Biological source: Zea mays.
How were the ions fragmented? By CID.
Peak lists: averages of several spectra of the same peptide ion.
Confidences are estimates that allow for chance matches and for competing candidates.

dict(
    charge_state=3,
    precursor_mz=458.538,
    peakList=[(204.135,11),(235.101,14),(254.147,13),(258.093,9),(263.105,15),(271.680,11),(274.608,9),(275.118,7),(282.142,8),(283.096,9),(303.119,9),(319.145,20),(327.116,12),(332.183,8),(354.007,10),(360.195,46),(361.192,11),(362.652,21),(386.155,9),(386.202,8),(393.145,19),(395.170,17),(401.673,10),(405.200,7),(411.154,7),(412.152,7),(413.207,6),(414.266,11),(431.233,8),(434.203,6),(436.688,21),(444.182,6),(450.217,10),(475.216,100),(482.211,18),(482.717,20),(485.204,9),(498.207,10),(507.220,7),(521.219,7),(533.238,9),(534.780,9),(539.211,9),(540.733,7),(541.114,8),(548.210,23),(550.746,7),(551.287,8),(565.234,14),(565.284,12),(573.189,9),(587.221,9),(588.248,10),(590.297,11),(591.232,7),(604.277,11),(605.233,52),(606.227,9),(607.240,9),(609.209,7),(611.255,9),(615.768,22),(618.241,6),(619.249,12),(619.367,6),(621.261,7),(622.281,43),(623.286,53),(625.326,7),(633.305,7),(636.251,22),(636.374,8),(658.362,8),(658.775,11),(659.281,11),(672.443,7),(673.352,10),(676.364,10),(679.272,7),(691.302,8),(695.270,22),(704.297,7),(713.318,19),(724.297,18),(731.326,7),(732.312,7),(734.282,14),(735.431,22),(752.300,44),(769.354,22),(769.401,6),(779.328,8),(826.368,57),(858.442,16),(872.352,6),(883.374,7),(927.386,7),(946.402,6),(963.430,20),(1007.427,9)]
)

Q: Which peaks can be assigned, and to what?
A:
- y3 +GQR, 360.195
- y4 +D, 475.216
- y5 +F, 622.281
- y6 +F, 769.354
- y7 +G, 826.368
- y8 +H, 963.430
- y8^2, 482.211
- y9^2 +H, 550.746
- y11^2 +SE, 658.775
- b4, 411.154
- b5 +H, 548.210
- b5^2, 274.608
- b6 +G, 605.233
- b6^2, 303.119
- b7 +F, 752.300
- y5-H2O, 604.277
- y8-NH3, 946.402
- b4-H2O, 393.145
- b6-H2O, 587.221
- b7-H2O, 734.282
- b11-H2O^2, 591.232
- a7, 724.297
- y3 isotope, 361.192
- y8^2 isotope, 482.717
- b6 isotope, 606.227
- y11^2 isotope, 659.281

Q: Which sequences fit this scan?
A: {"GSEHHGFFDGQR": "99%"}

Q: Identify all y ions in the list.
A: y3, y4, y5, y6, y7, y8, y9 and y11.

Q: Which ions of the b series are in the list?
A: b4, b5, b6 and b7.

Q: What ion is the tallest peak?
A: m/z 475.216 is assigned as y4, that is, the last 4 residues (DGQR), charge 1+.